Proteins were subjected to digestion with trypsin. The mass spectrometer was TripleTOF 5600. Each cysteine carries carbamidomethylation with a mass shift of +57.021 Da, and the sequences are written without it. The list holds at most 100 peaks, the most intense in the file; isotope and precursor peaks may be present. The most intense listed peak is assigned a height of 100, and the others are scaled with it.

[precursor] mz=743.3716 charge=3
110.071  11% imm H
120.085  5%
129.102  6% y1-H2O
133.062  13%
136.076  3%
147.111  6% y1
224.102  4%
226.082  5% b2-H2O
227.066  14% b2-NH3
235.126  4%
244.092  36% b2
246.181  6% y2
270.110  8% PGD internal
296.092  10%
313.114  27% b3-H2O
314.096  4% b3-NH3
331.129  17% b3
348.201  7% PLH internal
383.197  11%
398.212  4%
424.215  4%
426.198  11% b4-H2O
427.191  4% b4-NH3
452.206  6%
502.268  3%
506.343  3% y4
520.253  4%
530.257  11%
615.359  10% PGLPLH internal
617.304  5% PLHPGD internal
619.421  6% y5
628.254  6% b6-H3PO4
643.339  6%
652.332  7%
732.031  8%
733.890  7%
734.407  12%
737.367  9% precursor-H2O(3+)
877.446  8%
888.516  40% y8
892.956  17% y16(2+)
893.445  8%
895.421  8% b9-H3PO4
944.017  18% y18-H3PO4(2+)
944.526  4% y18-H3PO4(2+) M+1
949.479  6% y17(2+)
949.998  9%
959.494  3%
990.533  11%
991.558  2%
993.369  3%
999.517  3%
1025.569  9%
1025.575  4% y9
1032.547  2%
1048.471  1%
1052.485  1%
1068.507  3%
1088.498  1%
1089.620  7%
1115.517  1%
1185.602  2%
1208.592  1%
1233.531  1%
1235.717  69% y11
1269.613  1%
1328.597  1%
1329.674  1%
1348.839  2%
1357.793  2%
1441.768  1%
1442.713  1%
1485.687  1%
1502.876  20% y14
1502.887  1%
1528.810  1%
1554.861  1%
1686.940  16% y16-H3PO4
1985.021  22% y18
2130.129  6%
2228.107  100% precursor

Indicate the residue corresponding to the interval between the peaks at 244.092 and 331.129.
Peak-to-peak difference 87.037; matches serine (S), residue mass 87.032.

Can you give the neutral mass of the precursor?
2227.093 Da, calculated as (m/z − 1.00728) × 3.

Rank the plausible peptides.
* DQSLDS(ph)PGLPLHPGDLFIVK [0.99]

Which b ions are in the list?
b2 and b3.

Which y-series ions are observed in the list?
y1, y2, y4, y5, y8, y9, y11, y14, y16, y17 and y18.

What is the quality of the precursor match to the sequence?
We calculate m/z 743.3715, so the error is +0.2 ppm.

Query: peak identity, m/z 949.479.
Identity of m/z 949.479: y17(2+) - the last 17 residues (LDSPGLPLHPGDLFIVK), charge 2+.